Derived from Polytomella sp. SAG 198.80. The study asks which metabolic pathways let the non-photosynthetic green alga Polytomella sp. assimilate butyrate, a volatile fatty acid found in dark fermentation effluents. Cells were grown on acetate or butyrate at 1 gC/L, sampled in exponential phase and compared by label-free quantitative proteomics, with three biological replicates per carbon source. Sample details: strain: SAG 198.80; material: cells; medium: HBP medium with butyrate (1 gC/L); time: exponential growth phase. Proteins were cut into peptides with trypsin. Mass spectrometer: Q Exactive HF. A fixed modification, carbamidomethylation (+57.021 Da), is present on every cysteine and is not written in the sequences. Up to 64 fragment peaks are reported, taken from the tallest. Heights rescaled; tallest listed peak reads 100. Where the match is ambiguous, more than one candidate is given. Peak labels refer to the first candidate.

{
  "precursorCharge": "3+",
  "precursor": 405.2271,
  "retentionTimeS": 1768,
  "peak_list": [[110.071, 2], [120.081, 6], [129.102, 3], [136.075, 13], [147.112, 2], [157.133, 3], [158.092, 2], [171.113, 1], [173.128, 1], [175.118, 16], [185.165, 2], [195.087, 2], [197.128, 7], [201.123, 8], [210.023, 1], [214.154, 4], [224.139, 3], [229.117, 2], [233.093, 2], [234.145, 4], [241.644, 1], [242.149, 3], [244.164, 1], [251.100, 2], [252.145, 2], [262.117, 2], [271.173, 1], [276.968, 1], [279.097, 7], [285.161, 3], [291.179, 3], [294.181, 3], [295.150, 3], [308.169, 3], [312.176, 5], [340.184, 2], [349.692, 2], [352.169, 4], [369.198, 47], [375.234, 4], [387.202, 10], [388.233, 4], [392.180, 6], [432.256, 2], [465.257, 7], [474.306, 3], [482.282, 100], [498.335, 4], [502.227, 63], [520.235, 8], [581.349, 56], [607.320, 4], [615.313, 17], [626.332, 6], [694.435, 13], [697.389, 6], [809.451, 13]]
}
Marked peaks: y4 = 482.282; b4-H2O = 502.227; y5 = 581.349; y3 = 369.198; b5-H2O = 615.313; y1 = 175.118; y7 = 809.451; imm Y = 136.075; y6 = 694.435; b3-H2O = 387.202; b4 = 520.235; internal DI-CO = 201.123; y4-NH3 = 465.257; internal YD = 279.097; internal LYD = 392.180; y2 = 312.176; y3-NH3 = 352.169; a2 = 214.154; internal LGH = 308.169; b2-H2O = 224.139; b2 = 242.149; y5++ = 291.179; y2-NH3 = 295.150; imm H = 110.071; internal GH = 195.087; y1-NH3 = 158.092; internal DI = 229.117; internal YD-CO = 251.100; internal LG = 171.113; y4++ = 241.644
Candidate peptides:
1. QLYDIVLGHR, confident, 99%
Mods: none; Formula: C55H88N16O15; Precursor mass error: -1.7 ppm; Explained intensity: 83%; Bonds covered: 8 of 9; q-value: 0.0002; Neutral mass: 1212.659 Da; Stretches of unproven order: Q1-L2